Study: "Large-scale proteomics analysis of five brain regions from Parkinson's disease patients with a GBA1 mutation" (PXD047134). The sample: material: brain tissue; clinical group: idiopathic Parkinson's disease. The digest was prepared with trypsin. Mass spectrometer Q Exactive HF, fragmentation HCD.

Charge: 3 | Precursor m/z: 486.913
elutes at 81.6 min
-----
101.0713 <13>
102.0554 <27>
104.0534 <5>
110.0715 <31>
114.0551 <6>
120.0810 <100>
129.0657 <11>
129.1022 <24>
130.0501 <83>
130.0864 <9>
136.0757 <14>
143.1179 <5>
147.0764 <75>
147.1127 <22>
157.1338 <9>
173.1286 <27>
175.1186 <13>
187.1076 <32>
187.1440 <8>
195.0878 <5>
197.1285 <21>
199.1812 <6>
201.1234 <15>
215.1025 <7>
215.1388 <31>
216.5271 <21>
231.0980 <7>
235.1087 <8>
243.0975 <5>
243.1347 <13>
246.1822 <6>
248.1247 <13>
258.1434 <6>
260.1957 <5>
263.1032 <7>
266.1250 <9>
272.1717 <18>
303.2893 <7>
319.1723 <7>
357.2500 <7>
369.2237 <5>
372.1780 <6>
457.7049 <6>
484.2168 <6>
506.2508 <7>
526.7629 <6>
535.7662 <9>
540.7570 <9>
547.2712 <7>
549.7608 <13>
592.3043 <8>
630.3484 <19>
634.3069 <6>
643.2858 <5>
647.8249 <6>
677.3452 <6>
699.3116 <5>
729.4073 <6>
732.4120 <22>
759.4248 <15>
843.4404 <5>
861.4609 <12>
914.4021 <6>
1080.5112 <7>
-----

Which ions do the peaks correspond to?
147.0764 -> y1; 248.1247 -> y2; 759.4248 -> y7; 263.1032 -> b2; 643.2858 -> b5; 506.2508 -> b9 2+; 549.7608 -> b10 2+; 129.0657 -> y1-H2O; 130.0501 -> y1-NH3; 231.0980 -> y2-NH3; 1080.5112 -> b10-H2O; 540.7570 -> b10-H2O 2+; 647.8249 -> b12-H2O 2+; 235.1087 -> a2; 173.1286 -> int IS-CO; 187.1440 -> int TI-CO; 197.1285 -> int TI-H2O; 201.1234 -> int IS; 215.1388 -> int TI; 101.0713 -> Q immonium; 110.0715 -> H immonium; 120.0810 -> F immonium

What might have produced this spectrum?
FDDHKGPTISLTQ (prob. 0.99)

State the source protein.
V-type proton ATPase subunit S1 (ATP6AP1, Q15904), residues 456 to 468.

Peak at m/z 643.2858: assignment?
m/z 643.2858 = b5; the first 5 residues (FDDHK), charge 1+.